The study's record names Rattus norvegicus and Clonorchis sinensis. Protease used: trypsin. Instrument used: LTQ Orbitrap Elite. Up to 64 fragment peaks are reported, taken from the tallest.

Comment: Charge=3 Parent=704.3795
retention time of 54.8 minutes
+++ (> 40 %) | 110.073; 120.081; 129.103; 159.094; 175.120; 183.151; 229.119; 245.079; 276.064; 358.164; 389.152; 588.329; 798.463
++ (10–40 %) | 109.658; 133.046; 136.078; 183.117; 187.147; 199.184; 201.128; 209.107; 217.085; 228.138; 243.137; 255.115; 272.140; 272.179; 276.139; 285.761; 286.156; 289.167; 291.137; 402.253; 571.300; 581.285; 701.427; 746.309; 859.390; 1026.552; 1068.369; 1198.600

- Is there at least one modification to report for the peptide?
  Yes, it bears carbamidomethylation on C5.

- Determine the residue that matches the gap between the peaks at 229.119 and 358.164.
  Taking the difference yields 129.045, in agreement with glutamate (E), residue mass 129.043.

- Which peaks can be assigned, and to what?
  133.046 -> Imm-C(cam), 159.094 -> Imm-W, 175.120 -> y1, 201.128 -> a2, 217.085 -> internal DE-28, 228.138 -> internal LN, 229.119 -> b2, 243.137 -> internal EL, 245.079 -> internal DE, 272.140 -> y2-17, 276.064 -> internal C(cam)D, 286.156 -> y4-17(2+), 289.167 -> y2, 358.164 -> b3, 389.152 -> internal LC(cam)D, 402.253 -> y3, 571.300 -> y4-17, 588.329 -> y4, 746.309 -> b6, 798.463 -> y6, 859.390 -> b7, 1026.552 -> y8

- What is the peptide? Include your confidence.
  IDELC(cam)DLLLNNPIWINR 99%

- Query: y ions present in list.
  y1, y2, y3, y4, y6 and y8.

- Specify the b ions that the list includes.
  b2, b3, b6 and b7.

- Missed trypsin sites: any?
  No.

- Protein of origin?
  Complex I-49kD (CLF_110619, H2KSW7, Clonorchis sinensis), residues 195 to 211 (shared; other genes: 1).